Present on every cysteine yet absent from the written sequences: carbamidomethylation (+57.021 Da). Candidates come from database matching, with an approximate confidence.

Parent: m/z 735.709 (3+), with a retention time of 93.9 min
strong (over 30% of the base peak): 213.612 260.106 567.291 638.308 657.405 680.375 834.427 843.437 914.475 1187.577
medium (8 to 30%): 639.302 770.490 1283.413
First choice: AMHAAGVPVLAGTDAYIGSFTR
Confidence: 90%
Modifications: none | Elemental formula: C98H153N27O29S | Monoisotopic mass: 2204.1048 Da | Matched intensity: 69% | Bonds covered: 7 of 21 | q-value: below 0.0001 | Measured neutral mass: 2204.105 Da
Fragment annotation: 567.291 is y5, 680.375 is y6, 843.437 is y7, 914.475 is y8, 1187.577 is y11, 638.308 is b7, 834.427 is b9

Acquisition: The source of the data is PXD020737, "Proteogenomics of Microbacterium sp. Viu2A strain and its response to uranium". Sample: Microbacterium sp. Sample conditions: strain: Viu2A. Digestion was done with trypsin. Acquisition instrument: Q Exactive HF.